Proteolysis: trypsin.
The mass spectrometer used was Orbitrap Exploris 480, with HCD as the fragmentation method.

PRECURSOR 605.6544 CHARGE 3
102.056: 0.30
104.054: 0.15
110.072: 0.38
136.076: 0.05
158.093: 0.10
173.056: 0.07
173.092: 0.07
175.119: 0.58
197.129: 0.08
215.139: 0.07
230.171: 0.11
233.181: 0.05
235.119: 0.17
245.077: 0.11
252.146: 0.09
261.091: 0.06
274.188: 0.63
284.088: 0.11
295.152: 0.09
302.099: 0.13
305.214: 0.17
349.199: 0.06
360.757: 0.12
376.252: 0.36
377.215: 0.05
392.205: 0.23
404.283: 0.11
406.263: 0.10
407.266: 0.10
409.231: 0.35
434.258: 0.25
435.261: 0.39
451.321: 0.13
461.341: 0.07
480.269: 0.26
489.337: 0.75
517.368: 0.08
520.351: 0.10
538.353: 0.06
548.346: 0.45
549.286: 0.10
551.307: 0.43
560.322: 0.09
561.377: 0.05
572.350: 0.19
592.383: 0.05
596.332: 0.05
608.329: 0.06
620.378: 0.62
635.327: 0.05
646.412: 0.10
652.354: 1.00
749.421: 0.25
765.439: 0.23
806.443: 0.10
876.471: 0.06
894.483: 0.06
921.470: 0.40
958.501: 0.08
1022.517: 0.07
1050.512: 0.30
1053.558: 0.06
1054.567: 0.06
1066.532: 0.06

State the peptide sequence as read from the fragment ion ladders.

Given a precursor m/z of 605.6544 and a charge of 3+, the neutral mass equals 1813.941 Da.

The y series is read from the C-terminus and starts from water plus a proton (19.018):
y1 175.119: +156.101 = R
y3 409.231: +234.112 = a gap that could be A + Y, or F + S, or H + P
y4 480.269: +71.038 = A
y5 551.307: +71.038 = A
y6 652.354: +101.047 = T
y7 765.439: +113.085 = L/I
y8 894.483: +129.044 = E
y10 1066.532: +172.049 = a gap that could be D + G
From the last y ion to the intact peptide (MH+): 748.42 = an unresolved gap

b ladder, starting at 1.007 for a proton, read from the N-terminus:
b1 376.252: +375.245 = A with the terminal +304.21
b2 489.337: +113.085 = L/I
b3 620.378: +131.041 = M
b4 749.421: +129.043 = E
b5 806.443: +57.022 = G
b6 921.470: +115.027 = D
b7 1050.512: +129.042 = E

From these steps alone: [TMTpro]-ALMEGDELTAA[234.112 Da]R. L is written for L/I.

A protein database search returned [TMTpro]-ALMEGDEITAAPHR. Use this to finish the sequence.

- PH: calculated 234.112, observed 234.112
Its calculated mass is 1813.932 Da, and the precursor gives 1813.941.

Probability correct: 99%
Annotated peaks: 102.056 imm E, 104.054 imm M, 110.072 imm H, 158.093 y1-NH3, 173.056 GD internal, 173.092 TA internal, 175.119 y1, 197.129 IT-H2O internal, 215.139 IT internal, 235.119 PH internal, 245.077 DE internal, 261.091 ME internal, 284.088 EGD-H2O internal, 295.152 y2-NH3, 302.099 EGD internal, 305.214 intact tag, 376.252 b1, 392.205 y3-NH3, 409.231 y3, 461.341 a2, 480.269 y4, 489.337 b2, 551.307 y5, 592.383 a3, 620.378 b3, 635.327 y6-NH3, 652.354 y6, 749.421 b4, 765.439 y7, 806.443 b5, 876.471 y8-H2O, 894.483 y8, 921.470 b6, 1022.517 a7, 1050.512 b7, 1066.532 y10